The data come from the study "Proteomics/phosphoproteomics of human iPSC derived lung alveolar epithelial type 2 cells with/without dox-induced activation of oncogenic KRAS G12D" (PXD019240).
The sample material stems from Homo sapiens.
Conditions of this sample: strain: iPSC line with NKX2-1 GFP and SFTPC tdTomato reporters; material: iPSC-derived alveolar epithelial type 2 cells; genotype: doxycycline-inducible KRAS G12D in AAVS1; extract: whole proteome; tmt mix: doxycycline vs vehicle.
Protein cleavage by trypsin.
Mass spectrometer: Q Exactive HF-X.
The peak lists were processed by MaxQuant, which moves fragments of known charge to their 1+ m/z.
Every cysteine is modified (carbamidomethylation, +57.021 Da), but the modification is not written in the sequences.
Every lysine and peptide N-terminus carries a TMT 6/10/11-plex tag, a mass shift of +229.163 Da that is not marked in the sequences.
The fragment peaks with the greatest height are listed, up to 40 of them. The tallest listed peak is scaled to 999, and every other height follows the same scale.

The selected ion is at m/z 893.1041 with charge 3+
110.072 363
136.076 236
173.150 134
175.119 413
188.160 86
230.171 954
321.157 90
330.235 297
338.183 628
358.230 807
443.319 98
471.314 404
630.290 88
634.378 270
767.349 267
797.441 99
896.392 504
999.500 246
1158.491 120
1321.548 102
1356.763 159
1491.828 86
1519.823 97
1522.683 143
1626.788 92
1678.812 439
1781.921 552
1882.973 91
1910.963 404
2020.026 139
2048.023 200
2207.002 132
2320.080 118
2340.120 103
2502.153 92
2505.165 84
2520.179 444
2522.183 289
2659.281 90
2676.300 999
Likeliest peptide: QIYYSDKYFDEHYEYR - confident
Modified residues: only the fixed ones
Elemental formula: C120[13C]8H175N25[15N]2O36
Theoretical neutral mass: 2676.2902 Da
Intensity explained: 78%
Backbone bonds with an ion: 12 of 15
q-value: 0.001
From protein: Cyclin-dependent kinases regulatory subunit 2 (CKS2, P33552)
Position in protein: 5-20
Precursor neutral mass: 2676.290 Da
Residues the ladder does not order: S5-D6, F9-D10, Y13-E14
Explained peaks: 110.072 (imm H); 136.076 (imm Y); 175.119 (y1); 230.171 (intact tag); 321.157 (y2-NH3); 330.235 (a1); 338.183 (y2); 358.230 (b1); 443.319 (a2); 471.314 (b2); 630.290 (y4); 634.378 (b3); 767.349 (y5); 797.441 (b4); 896.392 (y6); 999.500 (b6); 1158.491 (y8); 1321.548 (y9); 1356.763 (b7); 1491.828 (a8); 1519.823 (b8); 1678.812 (y10); 1781.921 (b10); 1882.973 (a11); 1910.963 (b11); 2020.026 (a12); 2048.023 (b12); 2207.002 (y14); 2320.080 (y15); 2340.120 (b14)